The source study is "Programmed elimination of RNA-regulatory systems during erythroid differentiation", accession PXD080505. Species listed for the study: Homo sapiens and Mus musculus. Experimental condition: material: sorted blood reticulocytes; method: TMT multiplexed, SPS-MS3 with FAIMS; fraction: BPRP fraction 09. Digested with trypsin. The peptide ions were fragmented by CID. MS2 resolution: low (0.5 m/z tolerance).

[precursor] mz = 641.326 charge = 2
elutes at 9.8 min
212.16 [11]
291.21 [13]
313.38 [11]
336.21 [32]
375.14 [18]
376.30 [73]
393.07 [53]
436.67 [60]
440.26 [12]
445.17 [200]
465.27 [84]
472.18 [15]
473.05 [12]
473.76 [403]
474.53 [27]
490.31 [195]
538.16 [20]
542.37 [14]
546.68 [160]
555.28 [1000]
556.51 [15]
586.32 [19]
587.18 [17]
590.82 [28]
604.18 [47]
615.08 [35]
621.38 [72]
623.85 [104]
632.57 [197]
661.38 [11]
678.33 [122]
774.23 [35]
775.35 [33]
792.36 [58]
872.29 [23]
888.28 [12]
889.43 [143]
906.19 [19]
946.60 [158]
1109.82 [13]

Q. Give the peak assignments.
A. {"336.21": "b3", "376.30": "y1", "393.07": "b4", "445.17": "y6++", "473.76": "y7++", "490.31": "y2 or b5", "555.28": "y8++", "590.82": "y9++", "604.18": "b6", "621.38": "y3", "632.57": "p-H2O++", "678.33": "y4", "774.23": "b8-H2O", "889.43": "y6", "946.60": "y7"}

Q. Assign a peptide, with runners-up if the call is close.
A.
* TAYGPNGMNK[+229.1629] 99%

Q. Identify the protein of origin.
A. T-complex protein 1 subunit theta (CCT8, P50990, Homo sapiens), residues 45 to 54; the same sequence is also encoded elsewhere (other genes: 2).

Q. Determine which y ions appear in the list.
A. y1, y3, y4, y6, y7, y8 and y9.